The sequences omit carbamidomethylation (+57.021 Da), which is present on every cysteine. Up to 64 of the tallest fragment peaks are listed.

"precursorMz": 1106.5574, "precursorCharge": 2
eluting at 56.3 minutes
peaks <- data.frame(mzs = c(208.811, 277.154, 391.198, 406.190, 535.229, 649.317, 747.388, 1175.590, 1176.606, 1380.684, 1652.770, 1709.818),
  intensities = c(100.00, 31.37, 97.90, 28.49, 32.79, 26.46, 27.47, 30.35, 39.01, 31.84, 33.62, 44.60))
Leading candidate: IYNLGNGTGFSVLEVIEACR (0.90)
Monoisotopic mass: 2211.0994 Da | Error: +0.4 ppm | Backbone bonds with an ion: 6 of 19 | From protein: UDP-glucose 4-epimerase (RAM_12280, A0A9R0U7S7) | Taxon: Amycolatopsis mediterranei | Order taken from the database: I1-Y2, L4-F10, S11-E14, V15-I16, A18-R20
Assignments:
ion	m/z
b(2)	277.154
b(3)	391.198
y(3)	406.190
y(4)	535.229
y(6)	747.388
y(10)	1175.590

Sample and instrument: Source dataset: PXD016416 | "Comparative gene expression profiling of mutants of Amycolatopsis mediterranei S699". This one is from Amycolatopsis mediterranei S699. The sample: material: cells. Digest: trypsin. Source instrument: Q Exactive.